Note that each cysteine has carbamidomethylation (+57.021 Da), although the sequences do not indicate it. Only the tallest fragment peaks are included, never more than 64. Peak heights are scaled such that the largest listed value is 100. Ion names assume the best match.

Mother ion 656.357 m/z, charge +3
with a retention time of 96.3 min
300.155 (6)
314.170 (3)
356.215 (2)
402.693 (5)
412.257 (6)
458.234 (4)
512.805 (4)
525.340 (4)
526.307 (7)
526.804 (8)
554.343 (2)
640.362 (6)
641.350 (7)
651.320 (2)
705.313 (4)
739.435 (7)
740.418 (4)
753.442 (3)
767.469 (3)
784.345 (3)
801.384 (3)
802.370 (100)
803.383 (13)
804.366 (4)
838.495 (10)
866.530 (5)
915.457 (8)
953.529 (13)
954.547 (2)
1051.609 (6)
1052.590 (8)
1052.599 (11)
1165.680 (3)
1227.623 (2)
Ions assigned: b3 = 300.16, ILE internal = 356.22, VVVN internal = 412.26, y8²⁺ = 458.23, b6 = 641.35, y6 = 705.31, b7 = 740.42, y7 = 802.37, y8 = 915.46, b9 = 953.53, b10 = 1052.60, b11 = 1165.68, y11 = 1227.62
Ranking:
1. AN[Deamidated]ILEVVVNVIPNTEGER (confidence 60%)
2. ANILEVVVN[Deamidated]VIPNTEGER (confidence 25%)
Localization is not certain.
Source protein: Tail fiber protein (A0A6M4B9N9)
Location: 59-76

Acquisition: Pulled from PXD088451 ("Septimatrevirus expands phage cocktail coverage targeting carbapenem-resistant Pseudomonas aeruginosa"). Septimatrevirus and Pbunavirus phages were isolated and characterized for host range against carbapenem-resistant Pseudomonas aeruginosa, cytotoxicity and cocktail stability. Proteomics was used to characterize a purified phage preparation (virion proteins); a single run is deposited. Cleavage enzyme: trypsin. The instrument in this experiment was timsTOF HT.